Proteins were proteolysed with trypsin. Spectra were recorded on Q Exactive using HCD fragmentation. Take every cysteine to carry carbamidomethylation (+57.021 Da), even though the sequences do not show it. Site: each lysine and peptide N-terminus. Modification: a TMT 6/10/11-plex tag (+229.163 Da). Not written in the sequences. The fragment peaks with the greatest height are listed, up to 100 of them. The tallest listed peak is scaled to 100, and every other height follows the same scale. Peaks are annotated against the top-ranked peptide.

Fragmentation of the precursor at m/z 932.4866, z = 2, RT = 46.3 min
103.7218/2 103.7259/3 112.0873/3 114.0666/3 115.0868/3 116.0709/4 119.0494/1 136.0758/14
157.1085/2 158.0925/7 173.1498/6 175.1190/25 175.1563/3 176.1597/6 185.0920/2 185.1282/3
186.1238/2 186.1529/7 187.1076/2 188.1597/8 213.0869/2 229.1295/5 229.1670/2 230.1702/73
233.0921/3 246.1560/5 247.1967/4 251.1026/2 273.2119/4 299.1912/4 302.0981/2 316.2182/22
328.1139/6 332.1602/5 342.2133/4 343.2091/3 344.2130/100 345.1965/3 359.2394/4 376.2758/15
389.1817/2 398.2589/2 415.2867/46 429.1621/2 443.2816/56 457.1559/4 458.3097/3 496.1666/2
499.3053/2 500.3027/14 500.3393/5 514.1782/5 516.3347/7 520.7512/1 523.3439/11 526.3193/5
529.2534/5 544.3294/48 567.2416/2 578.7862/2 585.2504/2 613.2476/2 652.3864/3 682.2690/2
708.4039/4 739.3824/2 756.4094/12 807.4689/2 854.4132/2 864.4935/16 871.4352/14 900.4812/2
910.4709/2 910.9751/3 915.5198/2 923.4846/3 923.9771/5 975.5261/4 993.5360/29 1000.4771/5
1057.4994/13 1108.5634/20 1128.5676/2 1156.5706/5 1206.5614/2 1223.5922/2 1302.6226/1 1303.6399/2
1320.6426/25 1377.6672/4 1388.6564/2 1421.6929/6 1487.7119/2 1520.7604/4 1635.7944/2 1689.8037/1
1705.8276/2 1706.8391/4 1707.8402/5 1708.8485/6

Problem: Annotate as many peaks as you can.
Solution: b1 344.2130 | cleaved tag 230.1702 | b2 443.2816 | b3 544.3294 | a2 415.2867 | y9 993.5360 | y12 1320.6426 | y1 175.1190 | a1 316.2182 | y10 1108.5634 | y8 864.4935 | b6 871.4352 | imm(Y) 136.0758 | b8 1057.4994 | b5 756.4094 | a3 516.3347 | y1-NH3 158.0925 | internal PDD 328.1139 | y13 1421.6929 | y2-NH3 229.1295 | b3-H2O 526.3193 | b9 1156.5706 | internal PDDEG 514.1782 | y2 246.1560 | b7 1000.4771 | prec-NH3^2 923.9771 | y6 708.4039 | internal PDDE 457.1559 | y3-NH3 342.2133 | y14 1520.7604 | y9-H2O 975.5261 | y3 359.2394 | internal YS-H2O 233.0921 | y4 458.3097 | imm(R-NH3) 112.0873 | internal IA 185.1282 | prec-H2O^2 923.4846 | y11 1223.5922 | internal PDDEGV 613.2476 | b11-H2O 1388.6564 | internal DEG 302.0981 | y1-H2O 157.1085 | internal PD 213.0869 | b5-NH3 739.3824 | internal YS 251.1026 | a9 1128.5676 | b6-NH3 854.4132 | b12-H2O 1487.7119 | internal TPDD 429.1621 | y11-NH3 1206.5614 | internal SV 187.1076 | y7 807.4689 | internal PD-CO 185.0920

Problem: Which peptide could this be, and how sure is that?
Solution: NVTPDDEGVYSVIAR
Probability correct: 99%
Not ruled out: none